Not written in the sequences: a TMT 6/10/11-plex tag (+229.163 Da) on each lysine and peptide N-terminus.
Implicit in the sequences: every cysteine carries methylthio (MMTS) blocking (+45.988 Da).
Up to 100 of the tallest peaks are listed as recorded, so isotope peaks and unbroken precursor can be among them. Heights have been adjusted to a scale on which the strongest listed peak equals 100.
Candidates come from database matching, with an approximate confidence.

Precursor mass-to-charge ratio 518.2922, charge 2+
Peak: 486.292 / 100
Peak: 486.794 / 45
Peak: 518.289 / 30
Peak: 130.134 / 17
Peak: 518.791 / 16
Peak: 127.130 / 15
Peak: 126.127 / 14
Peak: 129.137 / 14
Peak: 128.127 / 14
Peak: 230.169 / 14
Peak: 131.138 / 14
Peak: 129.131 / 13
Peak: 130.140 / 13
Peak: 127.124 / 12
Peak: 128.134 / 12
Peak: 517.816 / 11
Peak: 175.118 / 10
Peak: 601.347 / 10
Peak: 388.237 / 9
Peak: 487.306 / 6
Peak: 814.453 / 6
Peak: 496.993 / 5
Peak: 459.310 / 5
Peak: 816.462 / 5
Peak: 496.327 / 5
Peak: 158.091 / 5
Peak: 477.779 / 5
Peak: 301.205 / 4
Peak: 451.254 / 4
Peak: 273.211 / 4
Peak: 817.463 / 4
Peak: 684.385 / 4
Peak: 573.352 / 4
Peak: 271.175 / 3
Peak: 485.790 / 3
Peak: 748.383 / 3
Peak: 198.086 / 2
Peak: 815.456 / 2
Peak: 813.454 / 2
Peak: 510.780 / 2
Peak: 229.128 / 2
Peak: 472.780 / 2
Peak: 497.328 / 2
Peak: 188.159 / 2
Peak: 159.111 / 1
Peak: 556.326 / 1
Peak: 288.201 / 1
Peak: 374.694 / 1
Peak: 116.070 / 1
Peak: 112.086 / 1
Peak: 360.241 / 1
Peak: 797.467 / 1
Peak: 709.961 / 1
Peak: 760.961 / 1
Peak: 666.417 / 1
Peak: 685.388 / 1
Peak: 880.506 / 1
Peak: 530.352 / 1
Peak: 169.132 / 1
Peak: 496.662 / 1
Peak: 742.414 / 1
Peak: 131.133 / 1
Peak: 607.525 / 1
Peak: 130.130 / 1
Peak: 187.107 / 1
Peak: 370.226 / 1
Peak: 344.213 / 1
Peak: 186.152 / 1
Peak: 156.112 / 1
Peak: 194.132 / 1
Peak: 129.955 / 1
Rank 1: ASVNM(+15.99)LR
Confidence in the match: 99%
Error: -4.5 ppm
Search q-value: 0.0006
Residues whose order the peaks leave open: none
Assignments: 112.086 [immonium R-NH3], 126.127 [reporter], 127.124 [reporter], 127.130 [reporter], 128.127 [reporter], 128.134 [reporter], 129.131 [reporter], 129.137 [reporter], 130.130 [reporter], 130.134 [reporter], 130.140 [reporter], 131.133 [reporter], 131.138 [reporter], 158.091 [y1-NH3], 175.118 [y1], 230.169 [tag ion], 271.175 [y2-NH3], 273.211 [a1], 288.201 [y2], 301.205 [b1], 360.241 [a2], 370.226 [b2-H2O], 388.237 [b2], 459.310 [a3], 486.292 [prec-CH4SO++], 486.794 [prec-CH4SO++ 13C], 487.306 [b3], 518.289 [prec++], 518.791 [prec++ 13C], 573.352 [a4], 601.347 [b4], 684.385 [b5-CH4SO], 685.388 [b5-CH4SO 13C], 748.383 [b5], 797.467 [b6-CH4SO]

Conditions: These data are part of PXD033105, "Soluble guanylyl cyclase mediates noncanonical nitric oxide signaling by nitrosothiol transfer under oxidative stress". The study covers Mus musculus and Rattus norvegicus. Proteins digested with trypsin, TMT 10-plex labelled, pooled, high-pH RP fractionated; biotinylated (formerly S-nitrosated) peptides enriched by avidin affinity; nano-LC C18 on Orbitrap, data-dependent CID MS/MS. Peptides were generated by digestion with trypsin. The data come from Q Exactive HF.